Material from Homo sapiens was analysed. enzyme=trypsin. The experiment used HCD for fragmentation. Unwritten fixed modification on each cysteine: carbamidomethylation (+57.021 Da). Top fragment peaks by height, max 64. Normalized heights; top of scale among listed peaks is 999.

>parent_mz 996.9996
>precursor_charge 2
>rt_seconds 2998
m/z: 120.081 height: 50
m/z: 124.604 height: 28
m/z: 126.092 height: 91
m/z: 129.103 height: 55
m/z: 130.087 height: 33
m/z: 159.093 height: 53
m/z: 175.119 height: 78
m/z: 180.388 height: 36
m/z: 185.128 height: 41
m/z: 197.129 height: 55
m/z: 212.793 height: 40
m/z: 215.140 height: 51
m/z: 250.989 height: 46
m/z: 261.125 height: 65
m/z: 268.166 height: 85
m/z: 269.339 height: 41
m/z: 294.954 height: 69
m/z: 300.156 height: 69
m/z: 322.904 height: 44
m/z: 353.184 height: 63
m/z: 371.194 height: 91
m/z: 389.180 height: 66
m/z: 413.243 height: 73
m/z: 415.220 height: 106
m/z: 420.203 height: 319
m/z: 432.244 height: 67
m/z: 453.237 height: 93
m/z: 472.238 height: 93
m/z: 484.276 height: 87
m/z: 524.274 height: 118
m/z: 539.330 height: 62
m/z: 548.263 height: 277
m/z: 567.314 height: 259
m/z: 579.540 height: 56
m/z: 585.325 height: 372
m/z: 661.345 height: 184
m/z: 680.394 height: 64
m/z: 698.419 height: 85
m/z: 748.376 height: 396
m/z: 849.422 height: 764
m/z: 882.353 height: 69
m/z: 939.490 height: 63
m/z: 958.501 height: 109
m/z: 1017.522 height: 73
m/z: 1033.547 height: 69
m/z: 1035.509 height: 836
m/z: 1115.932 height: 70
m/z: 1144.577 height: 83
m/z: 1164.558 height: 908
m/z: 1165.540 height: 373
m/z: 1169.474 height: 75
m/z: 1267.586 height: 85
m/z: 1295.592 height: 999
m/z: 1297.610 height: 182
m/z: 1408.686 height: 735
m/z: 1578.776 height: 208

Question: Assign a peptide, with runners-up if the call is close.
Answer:
* LTAEK[Acetyl]LMEWTSLQNMR [99%]

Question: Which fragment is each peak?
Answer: 175.12 [y1] | 420.20 [y3] | 548.26 [y4] | 661.35 [y5] | 748.38 [y6] | 849.42 [y7] | 1035.51 [y8] | 1164.56 [y9] | 1295.59 [y10] | 1408.69 [y11] | 1578.78 [y12] | 215.14 [b2] | 415.22 [b4] | 585.33 [b5] | 698.42 [b6] | 958.50 [b8] | 1144.58 [b9] | 197.13 [b2-H2O] | 268.17 [b3-H2O] | 567.31 [b5-H2O] | 680.39 [b6-H2O] | 300.16 [internal EK[Acetyl]] | 353.18 [internal AEK[Acetyl]-H2O] | 371.19 [internal AEK[Acetyl]] | 413.24 [internal EK[Acetyl]L] | 472.24 [internal TAEK[Acetyl]] | 484.28 [internal AEK[Acetyl]L] | 126.09 [imm(K(ac)-NH3)] | 159.09 [imm(W)]

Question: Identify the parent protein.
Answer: Serpin B3 (SERPINB3, P29508), residues 261 to 276; the same sequence is also encoded elsewhere (other genes: 1).

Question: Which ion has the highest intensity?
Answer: The peak at m/z 1295.592 is the ion y10, which here means the last 10 residues (MEWTSLQNMR), charge 1+.